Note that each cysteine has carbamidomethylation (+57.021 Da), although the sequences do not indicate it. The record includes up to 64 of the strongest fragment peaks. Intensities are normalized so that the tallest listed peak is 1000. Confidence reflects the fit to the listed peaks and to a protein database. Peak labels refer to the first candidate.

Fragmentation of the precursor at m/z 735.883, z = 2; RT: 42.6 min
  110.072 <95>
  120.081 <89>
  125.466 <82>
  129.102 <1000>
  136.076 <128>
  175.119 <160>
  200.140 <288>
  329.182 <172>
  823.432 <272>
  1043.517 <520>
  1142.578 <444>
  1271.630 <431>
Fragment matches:
* 175.119 = y1
* 823.432 = y7
* 1043.517 = y9
* 1142.578 = y10
* 1271.630 = y11
* 200.140 = b2
* 329.182 = b3
* 120.081 = imm. F
* 136.076 = imm. Y
Top candidate: AKEVGYTETIFGR
Estimated confidence: 0.90
PTMs: none | Calculated mass: 1469.7514 Da | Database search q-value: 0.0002 | From protein: DNA polymerase I (polA, A0A4Y4B5C0) | Protein positions: 757-769 | Measured neutral mass: 1469.751 Da | Stretches of unproven order: A1-K2, G5-Y6, T7-G12

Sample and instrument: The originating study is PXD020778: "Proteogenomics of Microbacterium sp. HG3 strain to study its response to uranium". Taxonomy: Microbacterium sp. Experimental condition: strain: HG3. Proteins were subjected to digestion with trypsin. Instrument | Q Exactive HF.